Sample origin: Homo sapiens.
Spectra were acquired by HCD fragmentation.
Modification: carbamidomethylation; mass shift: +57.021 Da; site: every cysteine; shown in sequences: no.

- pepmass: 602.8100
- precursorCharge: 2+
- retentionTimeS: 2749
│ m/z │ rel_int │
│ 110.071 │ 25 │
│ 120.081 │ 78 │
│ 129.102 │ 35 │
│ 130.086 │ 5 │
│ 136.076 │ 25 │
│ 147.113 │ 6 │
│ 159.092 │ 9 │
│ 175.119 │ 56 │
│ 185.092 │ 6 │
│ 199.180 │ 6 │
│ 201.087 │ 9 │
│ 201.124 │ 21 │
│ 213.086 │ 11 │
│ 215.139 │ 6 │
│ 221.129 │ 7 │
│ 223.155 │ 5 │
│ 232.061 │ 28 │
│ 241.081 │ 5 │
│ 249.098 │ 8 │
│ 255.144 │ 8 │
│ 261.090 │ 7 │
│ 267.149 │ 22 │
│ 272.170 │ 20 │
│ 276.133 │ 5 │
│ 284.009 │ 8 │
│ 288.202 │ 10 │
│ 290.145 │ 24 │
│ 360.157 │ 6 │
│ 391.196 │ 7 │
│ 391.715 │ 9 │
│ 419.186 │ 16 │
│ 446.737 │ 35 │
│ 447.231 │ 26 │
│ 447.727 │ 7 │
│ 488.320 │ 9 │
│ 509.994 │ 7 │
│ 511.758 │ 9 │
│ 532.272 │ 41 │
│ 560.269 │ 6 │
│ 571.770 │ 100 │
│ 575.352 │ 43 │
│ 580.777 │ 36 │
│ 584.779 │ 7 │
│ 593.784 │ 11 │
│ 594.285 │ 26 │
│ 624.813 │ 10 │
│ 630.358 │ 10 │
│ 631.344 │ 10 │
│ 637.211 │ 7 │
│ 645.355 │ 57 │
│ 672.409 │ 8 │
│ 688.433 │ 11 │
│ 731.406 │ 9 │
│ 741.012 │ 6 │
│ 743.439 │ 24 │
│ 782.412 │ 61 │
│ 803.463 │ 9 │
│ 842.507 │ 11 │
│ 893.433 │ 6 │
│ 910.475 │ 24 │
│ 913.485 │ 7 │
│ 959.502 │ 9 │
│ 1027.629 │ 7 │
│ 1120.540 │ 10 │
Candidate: FFQHLIEDR (0.99)
Modifications: none
Explained intensity: 45%
Peak labels:
imm H: 110.071
imm F: 120.081
y1+: 175.119
a2+: 267.149
internal FQ: 276.133
y2+: 290.145
y6++: 391.715
y3+: 419.186
y7-H2O++: 446.737
y7-NH3++: 447.231
y4+: 532.272
b4+: 560.269
p-NH3++: 594.285
y5+: 645.355
y6+: 782.412
y7-NH3+: 893.433
y7+: 910.475